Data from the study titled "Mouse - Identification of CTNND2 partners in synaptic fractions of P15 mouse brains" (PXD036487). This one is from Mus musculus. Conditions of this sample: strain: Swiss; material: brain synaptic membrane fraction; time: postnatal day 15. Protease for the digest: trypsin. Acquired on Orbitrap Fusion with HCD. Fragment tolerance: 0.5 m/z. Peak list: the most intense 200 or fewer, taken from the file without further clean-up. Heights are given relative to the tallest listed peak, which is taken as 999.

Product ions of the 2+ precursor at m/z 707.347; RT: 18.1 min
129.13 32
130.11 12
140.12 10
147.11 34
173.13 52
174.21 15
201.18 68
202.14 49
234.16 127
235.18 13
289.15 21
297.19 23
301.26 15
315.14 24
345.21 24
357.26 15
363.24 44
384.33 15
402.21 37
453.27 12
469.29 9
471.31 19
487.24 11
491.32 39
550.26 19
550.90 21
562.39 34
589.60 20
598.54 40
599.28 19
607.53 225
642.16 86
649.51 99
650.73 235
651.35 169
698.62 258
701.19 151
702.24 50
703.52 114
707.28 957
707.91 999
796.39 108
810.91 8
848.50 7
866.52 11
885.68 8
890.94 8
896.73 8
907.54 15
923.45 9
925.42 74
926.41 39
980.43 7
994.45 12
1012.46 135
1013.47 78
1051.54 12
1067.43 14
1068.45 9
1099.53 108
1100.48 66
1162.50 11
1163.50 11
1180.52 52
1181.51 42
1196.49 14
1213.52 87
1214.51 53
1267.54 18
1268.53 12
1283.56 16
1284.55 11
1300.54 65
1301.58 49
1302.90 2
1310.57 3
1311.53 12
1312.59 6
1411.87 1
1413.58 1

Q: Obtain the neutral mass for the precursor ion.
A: 1412.679 Da, obtained as 2 × (m/z − 1.00728).

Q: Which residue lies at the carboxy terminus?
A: The residue is lysine (K).

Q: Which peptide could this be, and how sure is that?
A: ISNSSEFSAKESK
How sure: 0.99
Other contenders: none found

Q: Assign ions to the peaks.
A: y1 (147.11); y2 (234.16); y3 (363.24); y4 (491.32); y5 (562.39); y6 (649.51); y7 (796.39); y8 (925.42); y9 (1012.46); y10 (1099.53); y10++ (550.26); y11 (1213.52); y11++ (607.53); y12 (1300.54); y12++ (650.73); b2 (201.18); b3 (315.14); b4 (402.21); b9 (923.45); b10 (1051.54); b11 (1180.52); b12 (1267.54); y1-H2O (129.13); y3-H2O (345.21); y8-H2O (907.54); y9-H2O (994.45); y11-NH3 (1196.49); y12-NH3 (1283.56); b3-H2O (297.19); b5-H2O (471.31); b11-H2O (1162.50); b11-NH3 (1163.50); a2 (173.13); parent-H2O++ (698.62); y8 isotope (926.41); y9 isotope (1013.47); y10 isotope (1100.48); b11 isotope (1181.51); y11 isotope (1214.51); b12 isotope (1268.53); y12-NH3 isotope (1284.55); y12 isotope (1301.58)